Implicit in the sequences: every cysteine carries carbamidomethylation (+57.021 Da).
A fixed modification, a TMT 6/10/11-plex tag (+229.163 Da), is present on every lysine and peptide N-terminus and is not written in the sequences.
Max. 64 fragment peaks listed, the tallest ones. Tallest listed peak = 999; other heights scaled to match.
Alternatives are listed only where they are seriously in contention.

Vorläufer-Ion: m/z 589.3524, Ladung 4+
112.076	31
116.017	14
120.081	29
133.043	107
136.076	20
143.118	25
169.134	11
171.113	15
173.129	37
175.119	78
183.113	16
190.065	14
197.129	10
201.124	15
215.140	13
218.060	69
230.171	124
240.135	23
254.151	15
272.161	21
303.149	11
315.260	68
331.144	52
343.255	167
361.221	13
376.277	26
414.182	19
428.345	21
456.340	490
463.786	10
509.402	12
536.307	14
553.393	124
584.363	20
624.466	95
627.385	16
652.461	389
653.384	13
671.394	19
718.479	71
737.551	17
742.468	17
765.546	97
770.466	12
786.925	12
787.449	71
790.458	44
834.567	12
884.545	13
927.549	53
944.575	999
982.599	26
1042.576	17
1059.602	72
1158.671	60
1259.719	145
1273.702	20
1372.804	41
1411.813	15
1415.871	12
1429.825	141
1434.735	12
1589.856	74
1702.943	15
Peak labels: y1 (175.119), y3 (361.221), y4 (718.479), y6 (944.575), y7 (1059.602), y8 (1158.671), y9 (1259.719), y10 (1372.804), y11 (1429.825), y12 (1589.856), y13 (1702.943), b1 (343.255), b2 (456.340), b3 (553.393), b4 (652.461), b5 (765.546), b7 (982.599), y6-NH3 (927.549), y6-H2O++ (463.786), y7-NH3 (1042.576), y11-H2O (1411.813), y12-NH3++ (786.925), a1 (315.260), a2 (428.345), a4 (624.466), a5 (737.551), int. GL-CO (143.118), int. PV-CO (169.134), int. GL (171.113), int. TV-CO (173.129), int. TV-H2O (183.113), int. CG-CO (190.065), int. PV (197.129), int. TV (201.124), int. LT (215.140), int. CG (218.060), int. GLT-H2O (254.151), int. GLT (272.161), int. LCG (331.144), int. PEK (584.363), int. PEKS (671.394), int. PEKSV (770.466), imm(C(cam)) (133.043), intact tag (230.171)
Proposed sequence: ILPVLCGLTVDPEKSVR
Certainty: 99%
Calculated mass: 2353.3809 Da; Source protein: N-terminal kinase-like protein (SCYL1, Q96KG9); Protein positions: 507-523; Measured neutral mass: 2353.380 Da; Stretches of unproven order: P12-E13, S15-V16

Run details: This one is from Homo sapiens. Experimental condition: strain: iPSC line with NKX2-1 GFP and SFTPC tdTomato reporters; material: iPSC-derived alveolar epithelial type 2 cells; genotype: doxycycline-inducible KRAS G12D in AAVS1; extract: whole proteome; tmt mix: doxycycline vs vehicle. Peptides were produced with trypsin as the protease. Acquired on Q Exactive HF-X. Processing: isotope clusters collapsed and converted to charge 1; other peaks left as measured.